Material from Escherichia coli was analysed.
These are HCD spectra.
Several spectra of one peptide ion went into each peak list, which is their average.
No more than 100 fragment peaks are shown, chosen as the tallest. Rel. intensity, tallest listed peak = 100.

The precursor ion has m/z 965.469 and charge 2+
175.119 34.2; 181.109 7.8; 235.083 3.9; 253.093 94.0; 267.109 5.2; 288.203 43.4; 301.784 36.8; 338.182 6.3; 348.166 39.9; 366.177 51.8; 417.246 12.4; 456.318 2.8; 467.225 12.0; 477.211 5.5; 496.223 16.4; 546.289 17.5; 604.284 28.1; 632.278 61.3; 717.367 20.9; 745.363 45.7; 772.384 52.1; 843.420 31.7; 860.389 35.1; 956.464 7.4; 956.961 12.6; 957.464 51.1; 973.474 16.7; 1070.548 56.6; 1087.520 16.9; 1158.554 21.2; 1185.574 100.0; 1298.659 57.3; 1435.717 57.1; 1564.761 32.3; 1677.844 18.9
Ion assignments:
* 175.119 = y(1)
* 288.203 = y(2)
* 417.246 = y(3)
* 546.289 = y(4)
* 772.384 = y(6)
* 843.420 = y(7)
* 957.464 = y(8)
* 1070.548 = y(9)
* 1185.574 = y(10)
* 1298.659 = y(11)
* 1435.717 = y(12)
* 1564.761 = y(13)
* 1677.844 = y(14)
* 253.093 = b(2)
* 366.177 = b(3)
* 632.278 = b(5)
* 745.363 = b(6)
* 860.389 = b(7)
* 973.474 = b(8)
* 1087.520 = b(9)
* 1158.554 = b(10)
* 235.083 = b(2)-H2O
* 348.166 = b(3)-H2O
* 477.211 = b(4)-H2O
* 338.182 = a(3)
* 604.284 = a(5)
* 717.367 = a(6)
* 956.464 = parent-H2O^2
* 956.961 = parent-NH3^2
* 267.109 = int(EH)
Possible identities:
  HDIEHIDLNAPEEEIR (99%)
Modified residues: none | Elemental formula: C82H128N24O30 | Theoretical neutral mass: 1928.9228 Da | Bonds covered: 13 of 15 | Protein match: UPF0053 protein YegH (yegH, P76389) | Location: 310-325 | Order not shown by the fragments: H1-D2, P11-E12